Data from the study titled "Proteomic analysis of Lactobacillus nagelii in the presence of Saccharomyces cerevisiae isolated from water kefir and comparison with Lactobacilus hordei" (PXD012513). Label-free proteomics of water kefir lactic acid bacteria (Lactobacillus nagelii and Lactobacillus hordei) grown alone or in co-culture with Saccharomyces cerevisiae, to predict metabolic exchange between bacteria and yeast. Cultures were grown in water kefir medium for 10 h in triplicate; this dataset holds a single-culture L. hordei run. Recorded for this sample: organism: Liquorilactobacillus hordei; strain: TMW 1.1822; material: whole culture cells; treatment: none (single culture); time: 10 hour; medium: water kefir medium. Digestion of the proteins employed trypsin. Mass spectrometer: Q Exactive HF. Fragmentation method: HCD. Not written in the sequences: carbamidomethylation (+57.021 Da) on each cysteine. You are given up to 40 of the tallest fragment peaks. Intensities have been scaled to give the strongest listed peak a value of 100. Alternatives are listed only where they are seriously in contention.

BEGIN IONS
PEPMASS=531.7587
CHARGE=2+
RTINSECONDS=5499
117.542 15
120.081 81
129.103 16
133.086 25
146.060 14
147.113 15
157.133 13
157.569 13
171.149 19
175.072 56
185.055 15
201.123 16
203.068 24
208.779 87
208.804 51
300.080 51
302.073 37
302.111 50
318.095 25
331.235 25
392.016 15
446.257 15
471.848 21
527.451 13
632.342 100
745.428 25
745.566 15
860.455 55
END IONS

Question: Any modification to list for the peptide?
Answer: No modification to report.

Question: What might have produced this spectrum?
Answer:
  DSDIWDALK [firm]

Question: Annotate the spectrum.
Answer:
147.113: y1
331.235: y3
446.257: y4
632.342: y5
745.428: y6
860.455: y7
203.068: b2
318.095: b3
129.103: y1-18
185.055: b2-18
300.080: b3-18
175.072: a2